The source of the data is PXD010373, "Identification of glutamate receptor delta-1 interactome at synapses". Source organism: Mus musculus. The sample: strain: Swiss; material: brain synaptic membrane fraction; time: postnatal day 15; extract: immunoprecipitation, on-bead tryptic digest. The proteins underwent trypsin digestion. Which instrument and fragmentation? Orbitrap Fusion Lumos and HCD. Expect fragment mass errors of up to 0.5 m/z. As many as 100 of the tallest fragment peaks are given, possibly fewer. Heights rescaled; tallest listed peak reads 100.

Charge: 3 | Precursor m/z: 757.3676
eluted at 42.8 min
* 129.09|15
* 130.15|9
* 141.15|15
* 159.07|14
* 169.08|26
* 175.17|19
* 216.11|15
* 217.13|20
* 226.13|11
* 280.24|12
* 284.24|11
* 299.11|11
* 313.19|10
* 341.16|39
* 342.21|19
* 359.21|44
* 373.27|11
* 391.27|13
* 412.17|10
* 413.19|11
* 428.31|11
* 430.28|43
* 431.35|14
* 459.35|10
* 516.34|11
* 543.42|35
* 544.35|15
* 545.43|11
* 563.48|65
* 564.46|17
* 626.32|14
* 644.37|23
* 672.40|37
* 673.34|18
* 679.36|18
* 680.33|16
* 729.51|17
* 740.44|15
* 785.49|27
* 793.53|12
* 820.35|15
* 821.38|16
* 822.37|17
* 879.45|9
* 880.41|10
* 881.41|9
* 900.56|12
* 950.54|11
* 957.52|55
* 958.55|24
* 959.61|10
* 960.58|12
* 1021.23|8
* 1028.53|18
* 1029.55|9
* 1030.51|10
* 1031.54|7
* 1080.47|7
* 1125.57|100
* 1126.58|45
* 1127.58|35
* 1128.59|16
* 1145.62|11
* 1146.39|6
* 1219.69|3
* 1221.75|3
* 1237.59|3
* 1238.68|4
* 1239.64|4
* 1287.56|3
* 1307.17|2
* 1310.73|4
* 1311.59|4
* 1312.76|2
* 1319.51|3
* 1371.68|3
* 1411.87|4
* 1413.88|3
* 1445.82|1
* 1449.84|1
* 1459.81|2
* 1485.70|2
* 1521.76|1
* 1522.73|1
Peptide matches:
1) TDSSGPVSQTGQPAGDLELAPSR [99%]
Chemical formula: C93H152N28O38
Monoisotopic mass: 2269.0822 Da
Explained intensity: 54%
Bond coverage: 15 of 22
Annotated peaks:
  175.17 y1
  217.13 b2
  359.21 y3
  391.27 b4
  412.17 y4-H2O
  430.28 y4
  431.35 y4 isotope
  543.42 y5
  544.35 y5 isotope
  563.48 y11++
  626.32 b7-H2O
  644.37 b7
  672.40 y6
  673.34 y6 isotope
  785.49 y7
  900.56 y8
  957.52 y9
  958.55 y9 isotope
  960.58 b10
  1028.53 y10
  1029.55 y10 isotope
  1125.57 y11
  1126.58 y11 isotope
  1145.62 b12
  1310.73 y13
  1311.59 y13 isotope
  1411.87 y14
  1485.70 b16
  1521.76 y15-H2O
  1522.73 y15-H2O isotope